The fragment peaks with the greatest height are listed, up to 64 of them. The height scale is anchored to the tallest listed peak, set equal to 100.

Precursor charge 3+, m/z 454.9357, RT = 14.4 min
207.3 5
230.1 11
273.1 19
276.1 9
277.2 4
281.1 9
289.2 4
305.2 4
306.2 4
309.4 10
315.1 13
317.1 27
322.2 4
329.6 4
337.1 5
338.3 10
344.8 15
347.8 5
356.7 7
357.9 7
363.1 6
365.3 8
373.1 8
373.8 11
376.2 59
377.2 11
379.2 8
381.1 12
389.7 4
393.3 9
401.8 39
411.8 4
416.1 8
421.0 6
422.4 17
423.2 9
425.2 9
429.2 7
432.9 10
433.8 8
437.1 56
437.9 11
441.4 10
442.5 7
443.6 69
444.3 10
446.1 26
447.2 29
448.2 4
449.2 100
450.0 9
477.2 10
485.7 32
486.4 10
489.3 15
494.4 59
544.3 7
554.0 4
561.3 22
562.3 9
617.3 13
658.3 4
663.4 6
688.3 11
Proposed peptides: {"K(+229.16)MQANNAK(+229.16)": "leaning", "(+229.16)-KMQANNAK(+229.16)": "doubtful"}
Positional isomers that this scan does not fully resolve.
Observed mass: 1361.785 Da
Assignments under the best match:
281.1  y3++
338.3  y4++
344.8  b4++
373.8  y5++
376.2  y1
377.2  y1 iso1
401.8  b5++
447.2  y2
448.2  y2 iso1
449.2  parent-H2O+++
489.3  b2
494.4  b7++
544.3  y3-NH3
561.3  y3
562.3  y3 iso1
617.3  b3
688.3  b4

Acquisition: This sample is of Homo sapiens origin. Sample details: strain: SH-SY5Y; material: cell lysate; extract: streptavidin enrichment of probe-labelled proteins. Peptides were generated by digestion with trypsin. MS/MS on Orbitrap Fusion Lumos, fragmentation by CID. The fragment scans are low resolution (about ±0.5 m/z).